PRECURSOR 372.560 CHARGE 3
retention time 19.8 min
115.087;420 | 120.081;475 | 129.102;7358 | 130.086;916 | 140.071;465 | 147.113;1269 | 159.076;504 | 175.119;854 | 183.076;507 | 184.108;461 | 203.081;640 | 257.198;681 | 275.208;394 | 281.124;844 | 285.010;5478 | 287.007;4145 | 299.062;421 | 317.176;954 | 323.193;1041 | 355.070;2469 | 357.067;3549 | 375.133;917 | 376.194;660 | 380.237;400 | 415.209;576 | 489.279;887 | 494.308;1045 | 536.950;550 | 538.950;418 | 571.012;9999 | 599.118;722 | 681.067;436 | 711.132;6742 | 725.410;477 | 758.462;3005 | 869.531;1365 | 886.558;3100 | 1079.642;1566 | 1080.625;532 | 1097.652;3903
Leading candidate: QTKLRLSNR
Chance of being right: 0.65
Other possibilities: QTKLRISNR, 0.30
Mass alone cannot separate the I and L versions.
Neutral mass: 1114.658 Da
Matched peaks (first sequence):
- y1, 175.119
- y5(2+), 323.193
- y3, 376.194
- y4, 489.279
- y8(2+), 494.308
- y6, 758.462
- y7-NH3, 869.531
- y7, 886.558

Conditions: Sampled organism(s): Homo sapiens. Conditions of this sample: material: lung tumor tissue; clinical group: non-small cell lung carcinoma; extract: MHC class I immunoprecipitation (W6/32), eluted peptides. Protease digestion: not performed. MS instrument: orbitrap.